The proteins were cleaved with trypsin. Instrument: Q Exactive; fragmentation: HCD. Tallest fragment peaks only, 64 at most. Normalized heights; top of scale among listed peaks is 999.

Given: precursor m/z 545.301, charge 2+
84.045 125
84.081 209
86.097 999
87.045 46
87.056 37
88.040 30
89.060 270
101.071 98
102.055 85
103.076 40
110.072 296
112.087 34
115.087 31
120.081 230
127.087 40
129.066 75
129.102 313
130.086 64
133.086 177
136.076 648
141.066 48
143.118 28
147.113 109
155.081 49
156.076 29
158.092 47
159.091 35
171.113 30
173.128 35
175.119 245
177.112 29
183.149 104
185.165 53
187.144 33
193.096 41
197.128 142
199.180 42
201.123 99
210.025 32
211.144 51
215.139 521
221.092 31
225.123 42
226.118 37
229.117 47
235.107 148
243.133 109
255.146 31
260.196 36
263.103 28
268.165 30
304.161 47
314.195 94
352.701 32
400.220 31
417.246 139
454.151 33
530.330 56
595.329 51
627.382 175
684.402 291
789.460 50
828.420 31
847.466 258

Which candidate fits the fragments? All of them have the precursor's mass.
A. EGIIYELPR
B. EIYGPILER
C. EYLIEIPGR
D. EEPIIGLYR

Option B, EIYGPILER. Matching the b and y ions to the spectrum gives 1 for A, 9 for B, 2 for C and 1 for D.

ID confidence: 99%
Peak annotations: 84.045 is E-H2O immonium, 86.097 is L/I immonium, 102.055 is a_1, 112.087 is R-NH3 immonium, 127.087 is GP-CO internal, 136.076 is Y immonium, 155.081 is GP internal, 158.092 is y_1-NH3, 175.119 is y_1, 183.149 is PI-CO internal, 193.096 is YG-CO internal, 211.144 is PI internal, 215.139 is a_2, 221.092 is YG internal, 225.123 is b_2-H2O, 243.133 is b_2, 268.165 is GPI internal, 304.161 is y_2, 314.195 is y_5 2+, 400.220 is y_3-NH3, 417.246 is y_3, 530.330 is y_4, 627.382 is y_5, 684.402 is y_6, 847.466 is y_7